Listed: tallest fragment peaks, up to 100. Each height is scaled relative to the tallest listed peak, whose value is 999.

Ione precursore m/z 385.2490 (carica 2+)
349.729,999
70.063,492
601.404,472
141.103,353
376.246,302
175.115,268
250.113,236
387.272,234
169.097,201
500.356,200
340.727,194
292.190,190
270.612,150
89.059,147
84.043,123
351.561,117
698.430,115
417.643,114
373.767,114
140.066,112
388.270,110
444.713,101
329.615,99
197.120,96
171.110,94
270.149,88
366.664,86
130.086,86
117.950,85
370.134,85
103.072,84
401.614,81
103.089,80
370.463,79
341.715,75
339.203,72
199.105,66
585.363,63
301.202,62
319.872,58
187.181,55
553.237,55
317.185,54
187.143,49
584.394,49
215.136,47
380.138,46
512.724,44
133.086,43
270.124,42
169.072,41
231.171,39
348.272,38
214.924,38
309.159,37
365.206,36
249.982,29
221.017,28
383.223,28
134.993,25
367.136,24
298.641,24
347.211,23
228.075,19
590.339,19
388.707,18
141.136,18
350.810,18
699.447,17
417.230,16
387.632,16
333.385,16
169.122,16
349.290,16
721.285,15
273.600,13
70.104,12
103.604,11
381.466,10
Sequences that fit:
- APTLLVR (prob. 75%)
Observed mass: 768.483 Da
Peak labels: 70.063 immonium P, 141.103 a2, 169.097 b2, 270.149 b3, 301.202 y5²⁺, 340.727 y6-H2O²⁺, 349.729 y6²⁺, 376.246 precursor-H2O²⁺, 383.223 b4, 387.272 y3, 500.356 y4, 601.404 y5

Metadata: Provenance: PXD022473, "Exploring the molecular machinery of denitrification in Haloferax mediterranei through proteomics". The sample originates from Haloferax mediterranei ATCC 33500. The sample: strain: R-4 (ATCC 33500); material: membrane fraction (detergent micelles); genotype: wild type; treatment: anaerobic with 50 mM nitrate (denitrifying); time: 6 days anaerobic incubation; medium: 20% salt water with 0.5% yeast extract; extract: Triton X-100 solubilised membrane proteins; method: reversed-phase peptide LC, positive ESI QTOF, Auto MS/MS. Digestion enzyme: trypsin. The spectra were recorded with CID fragmentation.